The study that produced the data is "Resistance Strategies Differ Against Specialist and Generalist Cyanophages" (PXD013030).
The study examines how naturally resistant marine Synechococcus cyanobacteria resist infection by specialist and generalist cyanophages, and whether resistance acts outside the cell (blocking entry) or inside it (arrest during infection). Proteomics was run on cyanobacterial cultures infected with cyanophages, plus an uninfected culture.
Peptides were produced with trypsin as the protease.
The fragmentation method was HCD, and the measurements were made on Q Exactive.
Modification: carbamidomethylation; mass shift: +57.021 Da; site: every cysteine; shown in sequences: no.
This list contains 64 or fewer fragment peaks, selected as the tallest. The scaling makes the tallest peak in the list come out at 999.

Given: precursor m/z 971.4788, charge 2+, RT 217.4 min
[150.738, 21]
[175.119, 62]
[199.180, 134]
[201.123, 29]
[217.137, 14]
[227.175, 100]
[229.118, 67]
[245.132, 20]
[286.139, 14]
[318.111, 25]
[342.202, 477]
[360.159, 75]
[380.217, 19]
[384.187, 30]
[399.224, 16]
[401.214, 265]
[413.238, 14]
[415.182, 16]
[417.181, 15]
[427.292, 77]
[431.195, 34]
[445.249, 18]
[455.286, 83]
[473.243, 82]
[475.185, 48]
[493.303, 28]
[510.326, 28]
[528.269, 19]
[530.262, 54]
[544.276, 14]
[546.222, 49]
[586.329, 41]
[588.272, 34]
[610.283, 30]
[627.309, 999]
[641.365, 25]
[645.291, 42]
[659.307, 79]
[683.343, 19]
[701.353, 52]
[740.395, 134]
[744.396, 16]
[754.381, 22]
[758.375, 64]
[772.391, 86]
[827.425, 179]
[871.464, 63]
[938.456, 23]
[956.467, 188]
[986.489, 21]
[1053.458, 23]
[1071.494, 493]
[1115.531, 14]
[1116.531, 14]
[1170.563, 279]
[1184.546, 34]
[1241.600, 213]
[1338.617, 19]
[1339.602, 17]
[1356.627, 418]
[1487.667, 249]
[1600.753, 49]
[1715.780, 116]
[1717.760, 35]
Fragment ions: 175.119 (y1), 199.180 (a2), 201.123 (internal-SI), 217.137 (internal-LM-CO), 227.175 (b2), 229.118 (internal-LD), 245.132 (internal-LM), 286.139 (internal-DAV), 318.111 (internal-MDA), 342.202 (b3), 360.159 (internal-DLM), 384.187 (y3-NH3), 401.214 (y3), 415.182 (internal-AVDE), 417.181 (internal-MDAV), 427.292 (a4), 431.195 (internal-LMDA), 455.286 (b4), 473.243 (internal-LDLM), 475.185 (internal-DLMD), 530.262 (y4), 586.329 (b5), 610.283 (y5-NH3), 627.309 (y5), 683.343 (b6-H2O), 701.353 (b6), 740.395 (y6), 744.396 (a7), 754.381 (b7-H2O), 772.391 (b7), 827.425 (y7), 871.464 (b8), 938.456 (y8-H2O), 956.467 (y8), 986.489 (b9), 1071.494 (y9), 1115.531 (b10), 1116.531 (b10 iso1), 1170.563 (y10), 1184.546 (b11-H2O), 1241.600 (y11), 1338.617 (y12-H2O), 1339.602 (y12-NH3), 1356.627 (y12), 1487.667 (y13), 1600.753 (y14), 1715.780 (y15)
Likeliest peptide: ILDLMDAVDESIPEPER - 99%
Mods: none; Chemical formula: C83H136N20O31S; Theoretical neutral mass: 1940.9401 Da; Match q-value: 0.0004; Order not shown by the fragments: P15-E16